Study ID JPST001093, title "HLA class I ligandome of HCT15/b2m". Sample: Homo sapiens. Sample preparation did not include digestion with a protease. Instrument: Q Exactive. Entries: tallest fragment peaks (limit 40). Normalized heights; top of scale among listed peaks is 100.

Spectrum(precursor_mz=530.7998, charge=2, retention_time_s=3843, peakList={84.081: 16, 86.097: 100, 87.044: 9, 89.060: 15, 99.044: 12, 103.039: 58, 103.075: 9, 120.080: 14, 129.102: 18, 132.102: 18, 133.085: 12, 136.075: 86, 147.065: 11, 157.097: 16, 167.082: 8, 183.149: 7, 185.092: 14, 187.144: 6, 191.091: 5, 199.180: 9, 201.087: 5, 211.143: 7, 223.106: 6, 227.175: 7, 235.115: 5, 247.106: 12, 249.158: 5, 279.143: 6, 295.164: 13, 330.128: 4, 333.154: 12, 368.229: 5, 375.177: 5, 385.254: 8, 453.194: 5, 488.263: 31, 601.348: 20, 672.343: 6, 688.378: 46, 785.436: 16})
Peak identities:
mz,ion
132.102,y1
295.164,y2
227.175,b2
199.180,a2
330.128,internal AEE
86.097,imm(L/I)
136.075,imm(Y)
Best candidate: ILAEEPIYI
Reliability: 0.85
Also possible: none close
Mods: none
Chemical formula: C51H81N9O15
Share of listed intensity explained: 36%
Backbone bonds with an ion: 3 of 8
Residues whose order the peaks leave open: A3-I7